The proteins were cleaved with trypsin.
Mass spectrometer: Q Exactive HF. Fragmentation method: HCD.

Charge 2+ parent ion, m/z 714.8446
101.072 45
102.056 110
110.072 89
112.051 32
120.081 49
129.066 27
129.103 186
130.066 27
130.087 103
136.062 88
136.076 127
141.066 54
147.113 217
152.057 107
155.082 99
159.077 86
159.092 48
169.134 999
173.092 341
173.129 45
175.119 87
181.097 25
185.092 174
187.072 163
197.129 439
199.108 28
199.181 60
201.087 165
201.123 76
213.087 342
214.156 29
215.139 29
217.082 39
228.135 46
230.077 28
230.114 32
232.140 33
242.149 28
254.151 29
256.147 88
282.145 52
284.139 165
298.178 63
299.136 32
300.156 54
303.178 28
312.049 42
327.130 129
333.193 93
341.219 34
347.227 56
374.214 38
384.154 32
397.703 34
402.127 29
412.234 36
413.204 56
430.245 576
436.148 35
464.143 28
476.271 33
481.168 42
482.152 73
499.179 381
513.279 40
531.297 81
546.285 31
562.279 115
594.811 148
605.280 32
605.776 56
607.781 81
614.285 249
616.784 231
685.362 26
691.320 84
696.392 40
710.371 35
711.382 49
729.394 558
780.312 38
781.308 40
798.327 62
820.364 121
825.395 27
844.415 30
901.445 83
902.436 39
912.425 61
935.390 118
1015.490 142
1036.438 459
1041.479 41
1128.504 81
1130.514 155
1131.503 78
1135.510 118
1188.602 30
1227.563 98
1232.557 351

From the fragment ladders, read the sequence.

Precursor (2+) at m/z 714.8446: neutral mass 1427.675 Da.

y fragments, read from the C-terminus, starting with one water and one proton (19.018):
y1 175.119: +156.101 = R
y2 232.140: +57.021 = G
y3 303.178: +71.038 = A
y4 374.214: +71.036 = A
y6 562.279: +188.065 = a gap that could be G + M, or S + T
y7 691.320: +129.041 = E
y8 820.364: +129.044 = E
y9 935.390: +115.026 = D
y10 1036.438: +101.048 = T
y11 1135.510: +99.072 = V
y12 1232.557: +97.047 = P
From the last y ion up to MH+: 196.12 = a gap that could be P + V

Together the steps give [gap 196.12]PVTDEE[gap 188.065]AAGR, with each open stretch written as its mass.

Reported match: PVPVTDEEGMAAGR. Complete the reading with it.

- PV: calculated 196.121, observed 196.12
- GM: calculated 188.062, observed 188.065
Whole peptide: calculated 1427.671 Da, measured 1427.675.

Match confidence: 0.99
Ion assignments: 102.056 [E immonium]; 169.134 [a2]; 175.119 [y1]; 197.129 [b2]; 232.140 [y2]; 298.178 [int. PVT]; 303.178 [y3]; 374.214 [y4]; 413.204 [int. PVTD]; 562.279 [y6]; 607.781 [y12-H2O++]; 616.784 [y12++]; 691.320 [y7]; 820.364 [y8]; 935.390 [y9]; 1036.438 [y10]; 1135.510 [y11]; 1232.557 [y12]